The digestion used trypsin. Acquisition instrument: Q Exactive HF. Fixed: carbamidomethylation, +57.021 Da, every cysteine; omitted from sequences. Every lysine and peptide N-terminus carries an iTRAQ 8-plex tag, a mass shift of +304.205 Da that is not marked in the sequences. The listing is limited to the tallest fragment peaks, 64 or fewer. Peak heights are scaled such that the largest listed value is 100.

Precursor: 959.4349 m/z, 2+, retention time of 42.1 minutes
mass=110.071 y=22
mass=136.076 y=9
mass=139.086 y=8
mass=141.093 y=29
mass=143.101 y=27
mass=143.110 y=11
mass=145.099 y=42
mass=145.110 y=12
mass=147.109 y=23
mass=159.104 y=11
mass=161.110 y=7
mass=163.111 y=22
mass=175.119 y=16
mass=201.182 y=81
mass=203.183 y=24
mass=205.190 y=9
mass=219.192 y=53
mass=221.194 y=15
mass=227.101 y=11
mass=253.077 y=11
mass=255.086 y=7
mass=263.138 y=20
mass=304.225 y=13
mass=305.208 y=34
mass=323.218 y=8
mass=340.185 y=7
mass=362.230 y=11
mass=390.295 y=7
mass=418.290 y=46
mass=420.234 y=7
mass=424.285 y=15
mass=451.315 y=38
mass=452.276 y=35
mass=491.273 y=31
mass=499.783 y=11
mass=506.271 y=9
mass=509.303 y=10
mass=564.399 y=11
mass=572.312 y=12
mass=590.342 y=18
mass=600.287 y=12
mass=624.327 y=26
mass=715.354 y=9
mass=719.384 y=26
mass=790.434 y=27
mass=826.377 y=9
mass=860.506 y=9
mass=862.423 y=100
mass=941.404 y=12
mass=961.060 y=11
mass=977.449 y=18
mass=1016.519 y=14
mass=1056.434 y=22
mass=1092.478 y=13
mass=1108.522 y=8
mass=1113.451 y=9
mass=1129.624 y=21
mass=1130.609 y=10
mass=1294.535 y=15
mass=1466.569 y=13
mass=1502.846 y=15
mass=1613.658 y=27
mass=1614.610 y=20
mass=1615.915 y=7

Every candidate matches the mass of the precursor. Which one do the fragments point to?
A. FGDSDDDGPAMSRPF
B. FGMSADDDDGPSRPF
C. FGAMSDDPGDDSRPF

Candidate A: FGDSDDDGPAMSRPF.

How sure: 99%
Assigned peaks: y2 (263.138), a1 (424.285), b1 (452.276), y4 (506.271), b2 (509.303), b3 (624.327), b5 (826.377), y8 (862.423), b6 (941.404), y9 (977.449), b7 (1056.434), y10 (1092.478), b8 (1113.451), y12 (1294.535), y14 (1466.569)